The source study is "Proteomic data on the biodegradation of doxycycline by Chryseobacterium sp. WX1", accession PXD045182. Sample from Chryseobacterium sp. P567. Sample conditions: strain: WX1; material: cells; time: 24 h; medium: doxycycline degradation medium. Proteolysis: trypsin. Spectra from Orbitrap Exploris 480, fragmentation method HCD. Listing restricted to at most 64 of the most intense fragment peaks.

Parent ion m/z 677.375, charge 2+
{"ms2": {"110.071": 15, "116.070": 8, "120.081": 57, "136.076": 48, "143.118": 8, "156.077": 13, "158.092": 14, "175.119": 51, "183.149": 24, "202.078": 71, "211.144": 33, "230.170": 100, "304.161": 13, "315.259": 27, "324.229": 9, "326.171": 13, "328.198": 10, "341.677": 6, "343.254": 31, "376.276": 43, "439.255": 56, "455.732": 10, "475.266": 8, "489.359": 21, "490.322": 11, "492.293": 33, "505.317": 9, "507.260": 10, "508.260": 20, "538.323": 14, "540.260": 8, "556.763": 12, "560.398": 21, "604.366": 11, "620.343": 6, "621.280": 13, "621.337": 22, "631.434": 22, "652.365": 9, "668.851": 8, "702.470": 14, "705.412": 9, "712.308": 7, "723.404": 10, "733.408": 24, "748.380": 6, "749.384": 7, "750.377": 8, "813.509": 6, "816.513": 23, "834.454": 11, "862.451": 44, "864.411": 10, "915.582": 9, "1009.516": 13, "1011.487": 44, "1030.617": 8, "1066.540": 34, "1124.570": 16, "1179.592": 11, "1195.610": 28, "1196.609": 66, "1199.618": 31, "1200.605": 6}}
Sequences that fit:
1. [TMT6plex]-IFNEEFGIR - 90%
Modifications: a TMT 6/10/11-plex tag on the N-terminus; Formula: C60[13C]4H97N14[15N]O17; Theoretical neutral mass: 1352.7291 Da; Share of listed intensity explained: 41%; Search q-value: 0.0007; Observed mass: 1352.735 Da; Stretches of unproven order: none
Fragment ions:
m/z 120.081: imm(F)
m/z 158.092: y1-NH3
m/z 175.119: y1
m/z 230.170: intact tag
m/z 315.259: a1
m/z 328.198: y3-NH3
m/z 343.254: b1
m/z 475.266: y4-NH3
m/z 490.322: b2
m/z 492.293: y4
m/z 604.366: b3
m/z 621.337: y5
m/z 705.412: a4
m/z 733.408: b4
m/z 750.377: y6
m/z 834.454: a5
m/z 862.451: b5
m/z 1009.516: b6
m/z 1011.487: y8
m/z 1066.540: b7